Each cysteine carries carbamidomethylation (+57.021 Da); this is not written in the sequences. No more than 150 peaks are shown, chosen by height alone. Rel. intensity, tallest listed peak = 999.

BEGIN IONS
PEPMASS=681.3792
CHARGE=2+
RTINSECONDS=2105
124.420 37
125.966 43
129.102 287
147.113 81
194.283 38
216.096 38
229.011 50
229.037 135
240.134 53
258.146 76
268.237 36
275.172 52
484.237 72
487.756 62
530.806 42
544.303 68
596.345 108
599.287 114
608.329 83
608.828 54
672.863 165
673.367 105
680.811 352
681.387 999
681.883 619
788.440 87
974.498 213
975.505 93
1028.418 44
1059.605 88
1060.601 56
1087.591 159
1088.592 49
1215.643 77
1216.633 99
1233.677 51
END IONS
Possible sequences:
  KRNEFLGELQK, probability 99%
Mods: none
Formula: C60H100N18O18
Matched intensity: 39%
Bond coverage: 5 of 10
Observed mass: 1360.744 Da
Order taken from the database: R2-L6, G7-E8
Fragment ions:
y1	147.113
y2	275.172
y10	1233.677
b6	788.440
b8	974.498
b8²⁺	487.756
b9	1087.591
b9²⁺	544.303
b10	1215.643
b10²⁺	608.329
y1-H2O	129.102
y2-NH3	258.146
y10-NH3	1216.633
precursor-NH3²⁺	672.863
b10²⁺ 13C	608.828
precursor-NH3²⁺ 13C	673.367
b8 13C	975.505
b9 13C	1088.592

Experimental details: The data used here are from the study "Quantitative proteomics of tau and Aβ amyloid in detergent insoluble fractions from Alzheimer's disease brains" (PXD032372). Origin (species): Homo sapiens. Sample details: material: frontal cortex; clinical group: Alzheimer's disease. The peptides result from digestion with Lys-N. Instrument used: Orbitrap Eclipse. Fragmentation used: HCD.